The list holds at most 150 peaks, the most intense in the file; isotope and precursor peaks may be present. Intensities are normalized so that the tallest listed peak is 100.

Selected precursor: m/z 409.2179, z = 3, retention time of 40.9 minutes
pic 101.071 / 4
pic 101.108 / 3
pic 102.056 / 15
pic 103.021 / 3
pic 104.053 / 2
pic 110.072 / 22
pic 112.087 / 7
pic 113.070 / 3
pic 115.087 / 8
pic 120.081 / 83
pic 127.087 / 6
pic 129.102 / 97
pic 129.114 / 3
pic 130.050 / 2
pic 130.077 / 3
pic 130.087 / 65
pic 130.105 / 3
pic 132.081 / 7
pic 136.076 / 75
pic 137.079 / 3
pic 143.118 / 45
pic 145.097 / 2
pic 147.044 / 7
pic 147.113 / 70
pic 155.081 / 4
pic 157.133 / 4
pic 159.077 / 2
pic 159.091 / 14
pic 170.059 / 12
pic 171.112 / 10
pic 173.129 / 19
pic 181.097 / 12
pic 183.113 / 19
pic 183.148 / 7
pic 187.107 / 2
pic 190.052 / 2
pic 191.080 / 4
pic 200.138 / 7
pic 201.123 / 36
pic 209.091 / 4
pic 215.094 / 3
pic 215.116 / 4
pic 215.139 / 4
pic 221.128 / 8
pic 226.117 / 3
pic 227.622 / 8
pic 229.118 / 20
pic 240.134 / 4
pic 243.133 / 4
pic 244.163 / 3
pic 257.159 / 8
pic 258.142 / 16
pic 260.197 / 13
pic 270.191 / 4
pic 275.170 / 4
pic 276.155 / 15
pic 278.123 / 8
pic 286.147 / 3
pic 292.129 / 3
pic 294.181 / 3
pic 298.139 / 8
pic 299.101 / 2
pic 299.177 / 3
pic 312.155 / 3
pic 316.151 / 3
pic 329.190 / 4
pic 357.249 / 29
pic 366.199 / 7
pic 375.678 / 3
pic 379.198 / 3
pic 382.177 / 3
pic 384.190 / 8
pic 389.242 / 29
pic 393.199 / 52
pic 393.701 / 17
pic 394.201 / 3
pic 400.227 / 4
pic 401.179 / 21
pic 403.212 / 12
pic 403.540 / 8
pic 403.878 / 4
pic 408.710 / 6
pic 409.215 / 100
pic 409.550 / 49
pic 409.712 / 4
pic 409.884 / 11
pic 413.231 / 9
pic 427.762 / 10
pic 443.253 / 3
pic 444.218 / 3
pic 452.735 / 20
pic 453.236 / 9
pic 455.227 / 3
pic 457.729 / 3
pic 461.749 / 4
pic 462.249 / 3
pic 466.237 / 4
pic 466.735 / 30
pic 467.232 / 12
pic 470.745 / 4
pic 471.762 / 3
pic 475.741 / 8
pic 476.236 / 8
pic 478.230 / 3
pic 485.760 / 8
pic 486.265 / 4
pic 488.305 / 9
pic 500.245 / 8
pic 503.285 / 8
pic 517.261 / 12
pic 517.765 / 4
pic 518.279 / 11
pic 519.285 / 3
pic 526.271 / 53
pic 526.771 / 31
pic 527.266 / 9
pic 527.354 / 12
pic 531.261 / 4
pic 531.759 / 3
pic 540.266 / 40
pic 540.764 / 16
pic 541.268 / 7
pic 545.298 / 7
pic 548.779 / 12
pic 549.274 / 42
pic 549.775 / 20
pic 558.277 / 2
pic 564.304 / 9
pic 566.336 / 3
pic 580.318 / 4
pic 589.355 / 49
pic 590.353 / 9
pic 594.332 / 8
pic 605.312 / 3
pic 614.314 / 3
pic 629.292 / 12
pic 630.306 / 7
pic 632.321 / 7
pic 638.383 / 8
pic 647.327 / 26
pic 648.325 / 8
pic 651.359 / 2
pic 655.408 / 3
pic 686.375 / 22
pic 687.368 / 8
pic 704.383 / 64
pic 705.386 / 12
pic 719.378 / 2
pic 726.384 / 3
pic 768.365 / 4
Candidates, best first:
1. ERDVERFFK | near certain, 99%
Modifications: none
Monoisotopic mass: 1224.6251 Da
Error: +5.5 ppm
Bond coverage: 8 of 8
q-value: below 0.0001
From protein: Serine/arginine-rich splicing factor 4 (Srsf4, Q8VE97)
Location: 15-23
Protein's organism: Mus musculus
Measured neutral mass: 1224.632 Da
Order not fixed by the main ion series: none
Fragment matches: 101.108 (imm K), 102.056 (a(1)+), 112.087 (imm R-NH3), 120.081 (imm F), 129.102 (y(1)-H2O+), 129.114 (imm R), 130.087 (y(1)-NH3+), 147.113 (y(1)+), 221.128 (y(3)++), 286.147 (b(2)+), 294.181 (y(2)+), 299.177 (y(4)++), 366.199 (y(8)+++), 384.190 (b(6)-H2O++), 393.199 (b(6)++), 393.701 (b(6)++ M+1), 394.201 (b(6)++ M+2), 401.179 (b(3)+), 403.212 (prec-H2O+++), 403.540 (prec-NH3+++), 403.878 (prec-NH3+++ M+1), 409.215 (prec+++), 409.550 (prec+++ M+1), 409.884 (prec+++ M+2), 413.231 (y(6)++), 457.729 (b(7)-H2O++), 461.749 (y(7)-H2O++), 462.249 (y(7)-H2O++ M+1), 466.735 (b(7)++), 470.745 (y(7)++), 500.245 (b(4)+), 531.261 (b(8)-H2O++), 531.759 (b(8)-H2O++ M+1), 540.266 (b(8)++), 540.764 (b(8)++ M+1), 541.268 (b(8)++ M+2), 580.318 (y(4)-NH3+), 629.292 (b(5)+), 726.384 (y(5)+), 768.365 (b(6)-NH3+)

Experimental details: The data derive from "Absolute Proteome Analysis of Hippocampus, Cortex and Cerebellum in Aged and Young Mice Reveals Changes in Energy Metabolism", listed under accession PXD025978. The biological source of the sample is Mus musculus. Experimental condition: strain: C57BL/10J; extract: SDS lysate, MED FASP LysC and trypsin digest. The sample was digested using trypsin. Tandem mass spectra were obtained on Q Exactive HF by means of HCD fragmentation.